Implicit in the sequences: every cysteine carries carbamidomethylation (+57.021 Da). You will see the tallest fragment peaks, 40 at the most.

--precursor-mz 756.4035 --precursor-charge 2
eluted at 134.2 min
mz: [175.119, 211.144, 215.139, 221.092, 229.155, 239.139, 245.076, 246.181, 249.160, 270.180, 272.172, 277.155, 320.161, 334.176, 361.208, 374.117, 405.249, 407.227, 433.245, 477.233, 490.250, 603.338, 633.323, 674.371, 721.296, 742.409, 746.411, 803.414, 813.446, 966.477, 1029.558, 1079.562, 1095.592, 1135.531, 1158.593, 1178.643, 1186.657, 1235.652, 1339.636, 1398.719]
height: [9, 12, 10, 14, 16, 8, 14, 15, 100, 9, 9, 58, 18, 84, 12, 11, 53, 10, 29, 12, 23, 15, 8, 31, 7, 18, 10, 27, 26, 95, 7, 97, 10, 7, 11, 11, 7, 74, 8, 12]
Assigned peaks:
  221.092 internal-YG
  229.155 y_2-NH3
  245.076 internal-ED
  246.181 y_2
  249.160 a_2
  270.180 internal-GVI
  277.155 b_2
  320.161 internal-YGV
  334.176 b_3
  361.208 y_3
  405.249 a_4
  433.245 b_4
  477.233 internal-IYEA
  490.250 y_4
  603.338 y_5
  674.371 y_6
  803.414 y_7
  966.477 y_8
  1079.562 y_9
  1235.652 y_11
  1398.719 y_12
Ranked matches:
1. LYGVIYEAIEDVK (very strong, 99%)
PTMs: none; Molecular formula: C71H110N14O22; Backbone bonds with an ion: 11 of 12; From protein: Translation initiation factor IF-2 (infB, O67825); Residues: 683-695; Order not shown by the fragments: V12-K13

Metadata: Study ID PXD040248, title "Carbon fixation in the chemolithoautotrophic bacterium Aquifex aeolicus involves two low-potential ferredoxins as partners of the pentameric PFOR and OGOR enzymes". Material from Aquifex aeolicus was analysed. Sample conditions: strain: VF5; material: cells; medium: SME mineral medium with thiosulfate under H2/CO2; time: late exponential phase; extract: total protein extract (5% SDS), S-Trap digestion. Protein cleavage by trypsin. MS2 spectra: HCD, acquired on Q Exactive.